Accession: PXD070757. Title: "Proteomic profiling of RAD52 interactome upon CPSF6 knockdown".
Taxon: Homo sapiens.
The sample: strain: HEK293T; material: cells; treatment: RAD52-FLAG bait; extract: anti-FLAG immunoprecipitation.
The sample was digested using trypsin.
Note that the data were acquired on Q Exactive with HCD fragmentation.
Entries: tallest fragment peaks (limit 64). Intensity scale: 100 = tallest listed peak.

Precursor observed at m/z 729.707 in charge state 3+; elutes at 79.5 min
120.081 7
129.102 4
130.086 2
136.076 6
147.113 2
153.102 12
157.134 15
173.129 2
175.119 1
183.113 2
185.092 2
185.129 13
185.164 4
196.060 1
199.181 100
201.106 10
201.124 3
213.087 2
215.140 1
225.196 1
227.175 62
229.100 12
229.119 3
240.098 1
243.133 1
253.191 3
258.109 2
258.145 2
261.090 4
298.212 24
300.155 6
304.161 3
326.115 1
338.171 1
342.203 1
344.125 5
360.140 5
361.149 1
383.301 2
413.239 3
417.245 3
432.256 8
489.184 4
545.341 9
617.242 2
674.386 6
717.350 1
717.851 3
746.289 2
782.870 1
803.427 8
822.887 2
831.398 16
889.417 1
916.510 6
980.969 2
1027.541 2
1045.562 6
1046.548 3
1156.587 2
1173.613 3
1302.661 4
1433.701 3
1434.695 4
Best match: LLALDPMMEQEIEEIRQ[Deamidated]K, 98%
Chemical formula: C94H159N23O32S2
Theoretical neutral mass: 2186.0963 Da
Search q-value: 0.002
Taxon: Homo sapiens
Identified fragments: {"y1-H2O+": 129.102, "y1-NH3+": 130.086, "y1+": 147.113, "internal LA-CO": 157.134, "internal DP-CO": 185.092, "internal LA": 185.129, "a2+": 199.181, "internal PM-CO": 201.106, "internal LD-CO": 201.124, "internal DP": 213.087, "internal EI-CO": 215.140, "b2+": 227.175, "internal PM": 229.100, "internal LD": 229.119, "internal EQ-H2O": 240.098, "internal EI": 243.133, "internal EQ": 258.109, "y2-H2O+": 258.145, "internal ME": 261.090, "b3+": 298.212, "internal ALD": 300.155, "internal DPM": 344.125, "internal PMM": 360.140, "internal LALD": 413.239, "y3+": 432.256, "internal PMME": 489.184, "y4+": 545.341, "internal PMMEQ": 617.242, "y5+": 674.386, "y11++": 717.350, "internal PMMEQE": 746.289, "y12++": 782.870, "y6+": 803.427, "y13-NH3++": 822.887, "y13++": 831.398, "y7+": 916.510, "y16++": 980.969, "y8-H2O+": 1027.541, "y8+": 1045.562, "y9-NH3+": 1156.587, "y9+": 1173.613, "y10+": 1302.661, "y11+": 1433.701, "y11+ isotope": 1434.695}